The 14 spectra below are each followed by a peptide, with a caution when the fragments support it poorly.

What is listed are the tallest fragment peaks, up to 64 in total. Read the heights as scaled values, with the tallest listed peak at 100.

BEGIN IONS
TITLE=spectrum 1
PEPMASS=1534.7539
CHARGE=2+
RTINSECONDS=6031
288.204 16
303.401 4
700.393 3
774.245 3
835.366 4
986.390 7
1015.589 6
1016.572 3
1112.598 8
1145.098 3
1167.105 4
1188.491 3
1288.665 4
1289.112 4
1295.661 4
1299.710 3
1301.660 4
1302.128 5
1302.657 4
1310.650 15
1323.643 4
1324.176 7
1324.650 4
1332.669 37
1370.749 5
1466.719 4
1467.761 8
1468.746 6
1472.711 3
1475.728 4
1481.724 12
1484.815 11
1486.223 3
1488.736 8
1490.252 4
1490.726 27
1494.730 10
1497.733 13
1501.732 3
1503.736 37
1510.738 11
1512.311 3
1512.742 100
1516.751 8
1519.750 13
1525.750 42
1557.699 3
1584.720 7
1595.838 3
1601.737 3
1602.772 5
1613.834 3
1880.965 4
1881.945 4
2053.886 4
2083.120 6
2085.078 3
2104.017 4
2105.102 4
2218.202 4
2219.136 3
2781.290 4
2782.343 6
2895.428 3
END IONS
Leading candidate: none found

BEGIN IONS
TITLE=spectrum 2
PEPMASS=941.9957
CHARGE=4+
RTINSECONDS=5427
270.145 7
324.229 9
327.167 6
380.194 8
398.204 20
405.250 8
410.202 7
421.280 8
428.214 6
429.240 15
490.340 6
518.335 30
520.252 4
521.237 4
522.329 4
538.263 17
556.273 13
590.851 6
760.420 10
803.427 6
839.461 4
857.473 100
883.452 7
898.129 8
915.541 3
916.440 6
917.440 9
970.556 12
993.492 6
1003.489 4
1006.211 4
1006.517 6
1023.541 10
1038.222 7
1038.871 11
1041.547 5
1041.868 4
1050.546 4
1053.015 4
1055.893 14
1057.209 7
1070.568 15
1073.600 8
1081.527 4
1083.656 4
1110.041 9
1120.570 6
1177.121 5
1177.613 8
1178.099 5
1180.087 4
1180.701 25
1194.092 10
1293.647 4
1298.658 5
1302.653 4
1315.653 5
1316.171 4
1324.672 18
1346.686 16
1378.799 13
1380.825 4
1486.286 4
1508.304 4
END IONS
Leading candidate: ASPATQPPPLLPPSATGPDATVGGPAPTPLLPPSATASVK plus a potassium ion in place of a proton (+37.956 Da), site not determined, probability 40% / something else, probability 60%
Peak assignments: 270.15 -> internal PAT | 324.23 -> internal PLL | 327.17 -> b4 | 398.20 -> internal PATQ | 405.25 -> internal PPPL | 410.20 -> b5-18 | 421.28 -> internal PPLL | 428.21 -> b5 | 429.24 -> y9^2 | 518.34 -> internal PPPLL | 522.33 -> internal PTPLL | 538.26 -> b6-18 | 556.27 -> b6 | 590.85 -> y12^2 | 760.42 -> y8 | 839.46 -> y9-18 | 857.47 -> y9 | 970.56 -> y10 | 1073.60 -> b11 | 1180.70 -> y12 | 1346.69 -> y29^2 | 1378.80 -> y14 | 1508.30 -> y32^2

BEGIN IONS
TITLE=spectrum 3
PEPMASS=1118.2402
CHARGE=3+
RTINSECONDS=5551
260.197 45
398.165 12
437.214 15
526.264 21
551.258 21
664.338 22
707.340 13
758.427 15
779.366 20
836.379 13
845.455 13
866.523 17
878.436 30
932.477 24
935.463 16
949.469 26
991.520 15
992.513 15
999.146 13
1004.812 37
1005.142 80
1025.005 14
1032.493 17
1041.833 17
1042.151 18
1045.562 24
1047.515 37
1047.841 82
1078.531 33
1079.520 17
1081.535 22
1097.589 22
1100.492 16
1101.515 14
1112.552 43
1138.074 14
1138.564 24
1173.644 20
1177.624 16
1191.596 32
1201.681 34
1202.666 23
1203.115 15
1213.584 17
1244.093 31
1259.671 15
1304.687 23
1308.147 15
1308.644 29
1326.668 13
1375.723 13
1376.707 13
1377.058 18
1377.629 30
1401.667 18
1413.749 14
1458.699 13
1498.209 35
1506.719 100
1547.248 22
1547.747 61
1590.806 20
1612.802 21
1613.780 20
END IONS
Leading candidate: unknown

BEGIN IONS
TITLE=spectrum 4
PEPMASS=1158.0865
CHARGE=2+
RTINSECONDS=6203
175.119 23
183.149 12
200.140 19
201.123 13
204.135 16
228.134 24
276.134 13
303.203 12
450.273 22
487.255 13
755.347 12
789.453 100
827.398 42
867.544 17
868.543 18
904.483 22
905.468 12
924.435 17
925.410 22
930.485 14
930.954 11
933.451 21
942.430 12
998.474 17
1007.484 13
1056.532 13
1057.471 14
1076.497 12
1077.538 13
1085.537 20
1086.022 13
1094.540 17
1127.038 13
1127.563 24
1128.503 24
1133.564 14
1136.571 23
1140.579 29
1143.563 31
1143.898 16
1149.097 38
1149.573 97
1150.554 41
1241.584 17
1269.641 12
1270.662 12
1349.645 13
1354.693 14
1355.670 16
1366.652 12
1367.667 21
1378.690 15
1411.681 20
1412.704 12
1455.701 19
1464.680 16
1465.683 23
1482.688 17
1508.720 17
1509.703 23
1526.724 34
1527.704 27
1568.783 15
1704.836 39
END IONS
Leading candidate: QVLDQYLTLLADDPLEFVGK with a potassium ion in place of a proton (+37.956 Da); the site is not settled, probability 90%
Peak assignments: 200.14 -> a2 | 204.14 -> y2 | 228.13 -> b2 | 303.20 -> y3 | 450.27 -> y4 | 487.26 -> internal PLEF | 789.45 -> y7 | 904.48 -> y8 | 1057.47 -> y9 | 1085.54 -> y19-17^2 | 1128.50 -> y10 | 1149.10 -> precursor-18^2 | 1149.57 -> precursor-17^2 | 1241.58 -> y11 | 1354.69 -> y12 | 1411.68 -> b12 | 1455.70 -> y13 | 1508.72 -> b13-18 | 1509.70 -> b13-17 | 1526.72 -> b13 | 1568.78 -> y14

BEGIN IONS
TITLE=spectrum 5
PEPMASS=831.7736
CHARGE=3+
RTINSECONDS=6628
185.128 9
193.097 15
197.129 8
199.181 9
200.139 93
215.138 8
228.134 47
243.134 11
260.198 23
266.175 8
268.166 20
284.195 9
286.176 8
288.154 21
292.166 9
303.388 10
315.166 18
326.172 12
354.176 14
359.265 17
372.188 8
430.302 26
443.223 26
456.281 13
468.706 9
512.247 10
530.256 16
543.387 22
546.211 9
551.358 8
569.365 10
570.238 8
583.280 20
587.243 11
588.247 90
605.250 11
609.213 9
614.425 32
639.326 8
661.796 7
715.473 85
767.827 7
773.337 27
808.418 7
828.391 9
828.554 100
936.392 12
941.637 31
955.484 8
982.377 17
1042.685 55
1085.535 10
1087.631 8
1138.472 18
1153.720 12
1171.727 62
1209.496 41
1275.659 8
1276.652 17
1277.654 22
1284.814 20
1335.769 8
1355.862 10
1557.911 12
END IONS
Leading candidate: [Carbamidomethyl]-AVSGASAGDYSDAIETLLTAIAVIK, probability 70% / something else, probability 30%
Peak assignments: 185.13 -> internal AI | 197.13 -> internal TL-18 | 200.14 -> a2 | 215.14 -> internal TL | 228.13 -> b2 | 243.13 -> internal IE | 260.20 -> y2 | 268.17 -> internal LTA-18 | 284.20 -> internal IAV | 286.18 -> internal LTA | 315.17 -> b3 | 354.18 -> b4-18 | 359.27 -> y3 | 372.19 -> b4 | 430.30 -> y4 | 443.22 -> b5 | 512.25 -> b6-18 | 530.26 -> b6 | 543.39 -> y5 | 583.28 -> b7-18 | 614.43 -> y6 | 715.47 -> y7 | 773.34 -> b9 | 828.55 -> y8 | 941.64 -> y9 | 1042.69 -> y10 | 1138.47 -> b12 | 1153.72 -> y11-18 | 1171.73 -> y11 | 1209.50 -> b13 | 1284.81 -> y12 | 1355.86 -> y13 | 1557.91 -> y15

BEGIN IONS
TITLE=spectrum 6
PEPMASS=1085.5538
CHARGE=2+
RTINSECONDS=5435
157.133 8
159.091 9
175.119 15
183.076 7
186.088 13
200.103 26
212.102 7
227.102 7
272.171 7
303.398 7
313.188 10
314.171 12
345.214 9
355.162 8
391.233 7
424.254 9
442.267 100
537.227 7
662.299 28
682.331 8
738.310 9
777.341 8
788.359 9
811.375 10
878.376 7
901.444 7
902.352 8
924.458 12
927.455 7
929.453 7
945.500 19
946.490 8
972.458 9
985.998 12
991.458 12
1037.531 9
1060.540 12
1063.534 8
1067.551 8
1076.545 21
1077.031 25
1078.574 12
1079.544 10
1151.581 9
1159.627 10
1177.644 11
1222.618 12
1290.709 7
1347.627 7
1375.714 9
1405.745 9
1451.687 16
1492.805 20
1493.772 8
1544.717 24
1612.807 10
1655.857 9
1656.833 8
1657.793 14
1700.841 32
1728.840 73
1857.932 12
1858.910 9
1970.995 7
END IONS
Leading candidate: AQLSDYSDIVTTLDLAPPTK with a sodium ion in place of a proton (+21.982 Da); the site is not settled, probability 90%
Peak assignments: 183.08 -> b2-17 | 200.10 -> b2 | 313.19 -> b3 | 345.21 -> y3 | 424.25 -> y4-18 | 442.27 -> y4 | 929.45 -> y17^2 | 986.00 -> y18^2 | 1076.55 -> precursor-18^2 | 1077.03 -> precursor-17^2 | 1078.57 -> y10 | 1159.63 -> y11-18 | 1177.64 -> y11 | 1290.71 -> y12 | 1405.75 -> y13 | 1492.81 -> y14 | 1544.72 -> b14 | 1655.86 -> y15 | 1657.79 -> b15 | 1700.84 -> a16 | 1728.84 -> b16 | 1857.93 -> y17 | 1971.00 -> y18

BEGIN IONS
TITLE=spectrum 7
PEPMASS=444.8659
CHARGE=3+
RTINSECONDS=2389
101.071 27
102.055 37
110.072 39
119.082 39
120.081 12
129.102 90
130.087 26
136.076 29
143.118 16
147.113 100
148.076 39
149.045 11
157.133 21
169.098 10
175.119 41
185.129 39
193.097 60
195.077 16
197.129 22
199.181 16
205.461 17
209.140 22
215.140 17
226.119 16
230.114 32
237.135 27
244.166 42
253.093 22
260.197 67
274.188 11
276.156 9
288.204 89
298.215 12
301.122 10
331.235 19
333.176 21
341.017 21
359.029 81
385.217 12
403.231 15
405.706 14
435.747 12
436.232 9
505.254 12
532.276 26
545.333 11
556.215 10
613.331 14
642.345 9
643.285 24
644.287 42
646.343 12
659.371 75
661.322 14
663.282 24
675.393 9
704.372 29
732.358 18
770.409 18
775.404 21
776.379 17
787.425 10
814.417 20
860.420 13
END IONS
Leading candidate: [Carbamidomethyl]-YDHQAEEDLR, probability 70% / something else, probability 30%
Peak assignments: 101.07 -> Q immonium | 102.06 -> E immonium | 110.07 -> H immonium | 136.08 -> Y immonium | 175.12 -> y1 | 193.10 -> a1 | 288.20 -> y2 | 301.12 -> b4^2 | 385.22 -> y3-18 | 403.23 -> y3 | 532.28 -> y4 | 644.29 -> y5-17 | 661.32 -> y5 | 732.36 -> y6 | 860.42 -> y7

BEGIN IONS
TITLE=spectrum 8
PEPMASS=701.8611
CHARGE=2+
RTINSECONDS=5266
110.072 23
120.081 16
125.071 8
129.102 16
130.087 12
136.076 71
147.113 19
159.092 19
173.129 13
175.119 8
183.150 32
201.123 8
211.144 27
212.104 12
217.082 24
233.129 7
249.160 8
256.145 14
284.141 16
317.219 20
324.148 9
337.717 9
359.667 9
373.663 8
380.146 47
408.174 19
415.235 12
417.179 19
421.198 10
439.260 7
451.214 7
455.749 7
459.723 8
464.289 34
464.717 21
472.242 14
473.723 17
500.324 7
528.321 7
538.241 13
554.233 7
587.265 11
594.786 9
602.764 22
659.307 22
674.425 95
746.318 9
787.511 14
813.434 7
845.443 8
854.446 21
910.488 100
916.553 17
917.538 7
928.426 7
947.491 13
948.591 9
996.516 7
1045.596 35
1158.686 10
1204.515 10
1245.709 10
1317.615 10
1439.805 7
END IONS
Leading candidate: TDYIPLLDVD[Dehydrated]EK, probability 60% / TDYIPLLDVDE[Dehydrated]K, probability 25% / something else, probability 15%
Peak assignments, assuming the first: 129.10 -> y1-18 | 130.09 -> y1-17 | 136.08 -> Y immonium | 147.11 -> y1 | 217.08 -> b2 | 380.15 -> b3 | 455.75 -> y8^2 | 472.24 -> y4 | 587.27 -> y5 | 813.43 -> y7 | 910.49 -> y8

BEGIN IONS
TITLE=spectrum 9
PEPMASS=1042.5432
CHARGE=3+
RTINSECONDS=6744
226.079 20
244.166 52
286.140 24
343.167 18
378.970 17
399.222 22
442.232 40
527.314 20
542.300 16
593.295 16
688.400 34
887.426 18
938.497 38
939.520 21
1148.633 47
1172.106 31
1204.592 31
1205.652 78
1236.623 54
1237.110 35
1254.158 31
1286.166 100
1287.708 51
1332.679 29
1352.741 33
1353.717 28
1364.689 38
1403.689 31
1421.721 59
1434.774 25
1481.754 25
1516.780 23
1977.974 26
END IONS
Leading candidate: GLIDGVVEADLVEALQEFGPISYVVVM[Oxidation]PK with a sodium ion in place of a proton (+21.982 Da); the site is not settled, probability 90%
Peak assignments: 244.17 -> y2 | 286.14 -> internal IDG | 399.22 -> b4 | 688.40 -> y6 | 938.50 -> y8 | 1148.63 -> y10 | 1172.11 -> y21^2 | 1205.65 -> y11 | 1236.62 -> y22^2 | 1254.16 -> y23-64^2 | 1286.17 -> y23^2 | 1332.68 -> b13 | 1352.74 -> y12 | 1403.69 -> b14 | 1421.72 -> y26^2 | 1481.75 -> y13 | 1516.78 -> b15 | 1977.97 -> b19

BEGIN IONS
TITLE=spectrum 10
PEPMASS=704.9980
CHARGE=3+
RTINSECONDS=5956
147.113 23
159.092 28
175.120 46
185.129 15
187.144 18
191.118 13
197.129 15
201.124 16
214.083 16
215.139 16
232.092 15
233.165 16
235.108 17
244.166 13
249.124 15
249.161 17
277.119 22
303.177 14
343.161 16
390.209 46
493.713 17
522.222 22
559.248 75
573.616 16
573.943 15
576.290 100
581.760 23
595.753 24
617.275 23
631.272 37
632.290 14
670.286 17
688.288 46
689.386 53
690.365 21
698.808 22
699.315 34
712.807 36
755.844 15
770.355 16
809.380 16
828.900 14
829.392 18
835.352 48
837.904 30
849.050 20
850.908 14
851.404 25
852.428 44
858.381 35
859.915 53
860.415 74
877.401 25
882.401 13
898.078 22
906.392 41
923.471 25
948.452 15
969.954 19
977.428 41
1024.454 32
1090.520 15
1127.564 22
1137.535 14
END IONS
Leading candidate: SSGYPLTIEGFAYLWSGAR plus a potassium ion in place of a proton (+37.956 Da), site not determined, probability 90%
Peak assignments: 159.09 -> W immonium | 175.12 -> y1 | 214.08 -> b3-18 | 232.09 -> b3 | 303.18 -> y3 | 390.21 -> y4 | 576.29 -> y5 | 699.32 -> precursor-17^3 | 850.91 -> y15-18^2 | 851.40 -> y15-17^2 | 852.43 -> y7 | 859.92 -> y15^2 | 860.42 -> y15^2 M+1 | 923.47 -> y8 | 969.95 -> y17^2 | 1127.56 -> y10

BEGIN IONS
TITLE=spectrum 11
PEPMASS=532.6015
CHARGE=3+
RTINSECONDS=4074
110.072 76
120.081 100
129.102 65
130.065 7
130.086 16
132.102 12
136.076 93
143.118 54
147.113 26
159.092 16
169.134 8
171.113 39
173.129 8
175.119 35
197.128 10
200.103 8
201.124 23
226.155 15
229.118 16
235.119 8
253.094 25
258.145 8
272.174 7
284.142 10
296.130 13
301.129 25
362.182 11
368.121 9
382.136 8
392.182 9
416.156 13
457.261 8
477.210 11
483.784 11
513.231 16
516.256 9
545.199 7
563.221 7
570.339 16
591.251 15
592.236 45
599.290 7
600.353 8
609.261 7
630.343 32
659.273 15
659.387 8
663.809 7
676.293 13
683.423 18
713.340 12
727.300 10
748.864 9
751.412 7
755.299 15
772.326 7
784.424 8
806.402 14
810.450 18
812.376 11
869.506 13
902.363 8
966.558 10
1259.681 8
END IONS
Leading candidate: VAVEYLDPSPEVQK with a sodium ion in place of a proton (+21.982 Da) (unlocalised), probability 40% / something else, probability 60%
Peak assignments: 129.10 -> y1-18 | 130.09 -> y1-17 | 136.08 -> Y immonium | 143.12 -> a2 | 147.11 -> y1 | 171.11 -> b2 | 258.15 -> y2-17 | 392.18 -> internal VEY | 599.29 -> y10^2 | 663.81 -> y11^2 | 713.34 -> y12^2 | 748.86 -> y13^2 | 806.40 -> y7

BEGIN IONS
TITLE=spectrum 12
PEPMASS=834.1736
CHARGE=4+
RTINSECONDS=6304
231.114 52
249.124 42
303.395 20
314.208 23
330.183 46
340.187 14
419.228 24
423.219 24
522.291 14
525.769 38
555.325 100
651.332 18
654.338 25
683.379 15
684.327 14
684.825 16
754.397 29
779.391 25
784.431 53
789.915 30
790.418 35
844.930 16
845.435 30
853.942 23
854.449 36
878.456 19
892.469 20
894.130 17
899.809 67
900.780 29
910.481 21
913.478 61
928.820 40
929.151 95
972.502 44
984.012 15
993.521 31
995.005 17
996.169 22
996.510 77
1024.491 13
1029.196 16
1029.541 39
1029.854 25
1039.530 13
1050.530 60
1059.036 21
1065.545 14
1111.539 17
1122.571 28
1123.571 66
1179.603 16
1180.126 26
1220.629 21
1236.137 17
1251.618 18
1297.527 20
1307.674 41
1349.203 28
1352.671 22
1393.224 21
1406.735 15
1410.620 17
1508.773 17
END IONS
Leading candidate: not identified

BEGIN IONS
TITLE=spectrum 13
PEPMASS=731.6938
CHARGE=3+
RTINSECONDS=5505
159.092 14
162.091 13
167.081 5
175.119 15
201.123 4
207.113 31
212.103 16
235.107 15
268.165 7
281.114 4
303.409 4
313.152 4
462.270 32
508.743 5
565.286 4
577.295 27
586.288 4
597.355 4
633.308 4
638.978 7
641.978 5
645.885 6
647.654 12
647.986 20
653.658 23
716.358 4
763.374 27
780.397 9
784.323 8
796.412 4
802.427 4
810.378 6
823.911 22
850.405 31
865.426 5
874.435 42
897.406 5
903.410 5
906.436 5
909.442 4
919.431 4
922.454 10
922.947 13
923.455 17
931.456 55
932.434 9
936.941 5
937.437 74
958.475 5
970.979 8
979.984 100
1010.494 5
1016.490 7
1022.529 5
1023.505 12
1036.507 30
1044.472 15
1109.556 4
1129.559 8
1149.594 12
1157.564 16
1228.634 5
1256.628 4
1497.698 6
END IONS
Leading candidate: no peptide assigned

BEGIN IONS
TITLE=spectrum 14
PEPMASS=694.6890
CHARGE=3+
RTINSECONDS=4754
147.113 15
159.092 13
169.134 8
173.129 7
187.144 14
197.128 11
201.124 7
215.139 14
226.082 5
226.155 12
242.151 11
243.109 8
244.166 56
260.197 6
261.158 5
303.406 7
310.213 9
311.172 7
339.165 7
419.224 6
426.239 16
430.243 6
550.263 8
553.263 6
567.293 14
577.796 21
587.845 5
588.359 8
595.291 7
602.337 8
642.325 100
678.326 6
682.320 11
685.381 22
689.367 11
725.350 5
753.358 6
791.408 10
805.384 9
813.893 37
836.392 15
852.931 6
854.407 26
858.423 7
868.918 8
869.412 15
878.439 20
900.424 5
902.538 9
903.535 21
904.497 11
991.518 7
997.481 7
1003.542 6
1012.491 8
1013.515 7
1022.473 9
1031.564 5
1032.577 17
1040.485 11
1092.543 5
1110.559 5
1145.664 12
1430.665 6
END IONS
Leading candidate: LTLQPVDNSTISLQMGTNK, carrying a sodium ion in place of a proton (+21.982 Da) at an undetermined site, probability 90%
Peak assignments: 147.11 -> y1 | 187.14 -> a2 | 197.13 -> b2-18 | 215.14 -> b2 | 261.16 -> y2 | 310.21 -> b3-18 | 419.22 -> y4 | 550.26 -> y5 | 678.33 -> y6 | 791.41 -> y7 | 805.38 -> y15-17^2 | 813.89 -> y15^2 | 868.92 -> y16-18^2 | 869.41 -> y16-17^2 | 878.44 -> y8 | 991.52 -> y9 | 1430.67 -> y13

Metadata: Sample from Homo sapiens. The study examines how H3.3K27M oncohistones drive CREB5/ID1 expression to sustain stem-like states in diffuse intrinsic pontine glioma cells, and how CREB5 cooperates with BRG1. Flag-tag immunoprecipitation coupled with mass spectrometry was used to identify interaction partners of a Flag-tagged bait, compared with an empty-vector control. Experimental condition: material: anti-Flag immunoprecipitate from whole-cell lysate; extract: Flag affinity pull-down, SDS-PAGE gel bands. Digestion enzyme: trypsin. The measurements used Q Exactive HF as the mass spectrometer and HCD for fragmentation.